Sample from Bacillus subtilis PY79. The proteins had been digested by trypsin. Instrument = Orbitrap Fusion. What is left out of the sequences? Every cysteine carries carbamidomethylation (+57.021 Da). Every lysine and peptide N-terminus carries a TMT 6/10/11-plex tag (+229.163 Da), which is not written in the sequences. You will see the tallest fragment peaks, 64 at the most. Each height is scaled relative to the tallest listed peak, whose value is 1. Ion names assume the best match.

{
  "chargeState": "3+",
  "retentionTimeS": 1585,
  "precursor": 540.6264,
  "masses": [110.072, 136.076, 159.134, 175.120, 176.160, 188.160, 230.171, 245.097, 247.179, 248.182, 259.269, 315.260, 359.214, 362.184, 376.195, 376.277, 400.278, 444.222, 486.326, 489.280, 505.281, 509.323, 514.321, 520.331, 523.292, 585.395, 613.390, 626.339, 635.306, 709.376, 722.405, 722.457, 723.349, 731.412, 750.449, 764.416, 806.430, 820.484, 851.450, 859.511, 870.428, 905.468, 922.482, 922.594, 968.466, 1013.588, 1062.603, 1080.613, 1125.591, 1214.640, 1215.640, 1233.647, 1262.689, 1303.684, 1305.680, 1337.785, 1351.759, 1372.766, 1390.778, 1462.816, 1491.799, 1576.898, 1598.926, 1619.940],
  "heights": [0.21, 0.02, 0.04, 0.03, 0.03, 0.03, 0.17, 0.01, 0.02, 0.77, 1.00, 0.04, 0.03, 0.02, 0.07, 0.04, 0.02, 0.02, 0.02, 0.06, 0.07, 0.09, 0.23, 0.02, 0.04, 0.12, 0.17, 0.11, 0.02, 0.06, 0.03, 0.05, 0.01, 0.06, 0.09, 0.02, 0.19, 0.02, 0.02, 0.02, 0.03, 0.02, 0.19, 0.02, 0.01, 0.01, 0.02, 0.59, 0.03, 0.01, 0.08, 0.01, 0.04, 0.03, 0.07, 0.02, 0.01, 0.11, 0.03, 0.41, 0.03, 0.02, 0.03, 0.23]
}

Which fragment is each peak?
175.120 [y1], 376.195 [y4], 489.280 [y5], 626.339 [y6], 870.428 [y8], 400.278 [b2], 514.321 [b3], 613.390 [b4], 750.449 [b5], 709.376 [y7-CH4SO], 806.430 [y8-CH4SO], 486.326 [a3], 585.395 [a4], 722.457 [a5], 110.072 [imm(H)], 230.171 [whole tag]

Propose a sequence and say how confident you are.
- GLNVHPM(+15.99)HIGGSR (99%)

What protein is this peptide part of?
UPF0173 metal-dependent hydrolase YtkL (ytkL, Q795U4), residues 82 to 94.

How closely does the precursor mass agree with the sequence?
Taking 540.6261 as the calculated m/z, the error equals +0.5 ppm.

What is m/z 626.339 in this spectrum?
Identity of m/z 626.339: y6 - the last 6 residues (HIGGSR), charge 1+.

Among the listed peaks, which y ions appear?
y1, y4, y5, y6 and y8.